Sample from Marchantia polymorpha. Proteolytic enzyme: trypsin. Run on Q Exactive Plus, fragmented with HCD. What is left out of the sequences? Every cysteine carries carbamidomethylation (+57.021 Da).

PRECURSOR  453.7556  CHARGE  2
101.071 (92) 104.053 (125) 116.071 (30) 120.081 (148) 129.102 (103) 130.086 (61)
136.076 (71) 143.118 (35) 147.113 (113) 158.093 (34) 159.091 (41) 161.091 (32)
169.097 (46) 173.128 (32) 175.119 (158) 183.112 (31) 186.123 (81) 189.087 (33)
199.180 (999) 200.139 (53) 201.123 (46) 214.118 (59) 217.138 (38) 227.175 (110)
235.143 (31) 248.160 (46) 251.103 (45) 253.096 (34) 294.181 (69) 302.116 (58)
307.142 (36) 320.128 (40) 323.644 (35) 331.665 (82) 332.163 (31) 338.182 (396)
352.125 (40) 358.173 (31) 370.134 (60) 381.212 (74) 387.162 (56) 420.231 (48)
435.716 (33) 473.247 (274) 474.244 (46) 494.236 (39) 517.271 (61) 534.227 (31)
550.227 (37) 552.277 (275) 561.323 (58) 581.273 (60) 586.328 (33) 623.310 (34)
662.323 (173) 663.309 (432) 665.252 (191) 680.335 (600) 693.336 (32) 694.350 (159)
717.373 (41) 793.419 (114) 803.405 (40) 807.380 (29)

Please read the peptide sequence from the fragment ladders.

The neutral mass of the precursor (m/z 453.7556, 2+) is 905.497 Da.

Start at 19.018 (water plus a proton) and follow the y series from the C-terminus:
y1 147.113: +128.095 = K
y2 294.181: +147.068 = F
y3 381.212: +87.031 = S
y5 552.277: +171.065 = perhaps G + N (order unknown)
y6 680.335: +128.058 = Q
y7 793.419: +113.084 = L/I
Remainder from the last y ion to MH+: 113.08 = L/I

Partial sequence: LLQ[gap 171.065]SFK. L = Leu or Ile.

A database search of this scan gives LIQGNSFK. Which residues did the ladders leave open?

171.065 = GN (calculated 171.064)
Its calculated mass is 905.497 Da, and the precursor gives 905.497.

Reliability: confident
Peak labels: 147.113 is y(1)+, 294.181 is y(2)+, 381.212 is y(3)+, 552.277 is y(5)+, 680.335 is y(6)+, 793.419 is y(7)+, 227.175 is b(2)+, 129.102 is y(1)-H2O+, 130.086 is y(1)-NH3+, 662.323 is y(6)-H2O+, 663.309 is y(6)-NH3+, 331.665 is y(6)-H2O++, 199.180 is a(2)+, 387.162 is int QGNS, 101.071 is Q immonium, 120.081 is F immonium